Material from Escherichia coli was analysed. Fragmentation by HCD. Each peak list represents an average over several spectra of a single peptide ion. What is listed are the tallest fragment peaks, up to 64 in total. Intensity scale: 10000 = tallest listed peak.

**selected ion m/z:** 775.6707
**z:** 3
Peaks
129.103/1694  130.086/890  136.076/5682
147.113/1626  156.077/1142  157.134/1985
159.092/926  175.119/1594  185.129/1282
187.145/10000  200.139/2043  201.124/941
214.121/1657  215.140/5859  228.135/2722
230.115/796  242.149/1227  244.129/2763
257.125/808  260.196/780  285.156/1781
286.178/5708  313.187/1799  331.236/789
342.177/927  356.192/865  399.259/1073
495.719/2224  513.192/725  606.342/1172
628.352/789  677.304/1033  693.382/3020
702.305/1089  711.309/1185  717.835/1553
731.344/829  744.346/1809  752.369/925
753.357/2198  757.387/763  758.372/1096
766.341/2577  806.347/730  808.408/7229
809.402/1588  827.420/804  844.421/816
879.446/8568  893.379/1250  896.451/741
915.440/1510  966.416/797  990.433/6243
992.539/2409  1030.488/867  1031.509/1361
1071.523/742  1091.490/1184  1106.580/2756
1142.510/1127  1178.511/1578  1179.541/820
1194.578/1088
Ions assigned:
ion	m/z
y1 +R	175.119
y5	677.304
y6 +E	806.347
y7 +S	893.379
y8 +P	990.433
y8++	495.719
y10 +ST	1178.511
b9-H2O	966.416
immonium Y	136.076
Possible peptides:
* EETGYGFSLYSTPSENLC[Carbamidomethyl]DR 0.90
Mods: carbamidomethylation on C18
Calculated monoisotopic mass: 2323.9903 Da
Intensity explained: 17%
Stretches of unproven order: E1-Y10, S11-T12, N16-D19